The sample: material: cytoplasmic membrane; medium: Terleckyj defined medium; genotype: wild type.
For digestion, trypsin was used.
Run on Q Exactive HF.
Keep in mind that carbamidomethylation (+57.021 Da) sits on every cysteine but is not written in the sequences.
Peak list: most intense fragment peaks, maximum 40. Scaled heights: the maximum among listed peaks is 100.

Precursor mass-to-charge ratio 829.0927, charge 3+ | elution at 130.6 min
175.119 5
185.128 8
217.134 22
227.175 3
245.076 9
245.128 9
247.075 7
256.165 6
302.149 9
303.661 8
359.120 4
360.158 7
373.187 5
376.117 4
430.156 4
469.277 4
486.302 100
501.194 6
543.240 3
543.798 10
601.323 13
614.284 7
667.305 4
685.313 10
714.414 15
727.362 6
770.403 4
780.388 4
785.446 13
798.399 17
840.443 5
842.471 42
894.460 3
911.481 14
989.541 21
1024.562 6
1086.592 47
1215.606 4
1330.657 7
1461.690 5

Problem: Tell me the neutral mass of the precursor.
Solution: The m/z less the proton mass (1.00728), all multiplied by 3, is 2484.256 Da.

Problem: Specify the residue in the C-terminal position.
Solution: That is arginine (R).

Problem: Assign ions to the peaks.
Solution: y1 +R 175.119 | y4 +PIT 486.302 | y5 +D 601.323 | y6 +L 714.414 | y7 +A 785.446 | y8 +G 842.471 | y9 +F 989.541 | y10 +P 1086.592 | y10 2+ 543.798 | y12 +DE 1330.657 | y13 +M 1461.690 | b2 +AL 185.128 | b3 +A 256.165 | b7 685.313 | b8 +I 798.399 | b9 +I 911.481 | b10 +L 1024.562 | y4-NH3 469.277 | b7-H2O 667.305 | b8-H2O 780.388 | b9-NH3 894.460 | a8 770.403 | int. PF-CO 217.134 | int. II 227.175 | int. DE 245.076 | int. PF 245.128 | int. MD 247.075 | int. PFG 302.149 | int. DQD 359.120 | int. LMD 360.158 | int. PFGA 373.187 | int. MDE 376.117 | int. ADQD 430.156

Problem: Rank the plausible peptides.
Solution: {"ALAADQDIILMDEPFGALDPITR": 0.99}

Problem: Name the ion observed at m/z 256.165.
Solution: m/z 256.165 is identified as b3, representing the first 3 residues (ALA), charge 1+.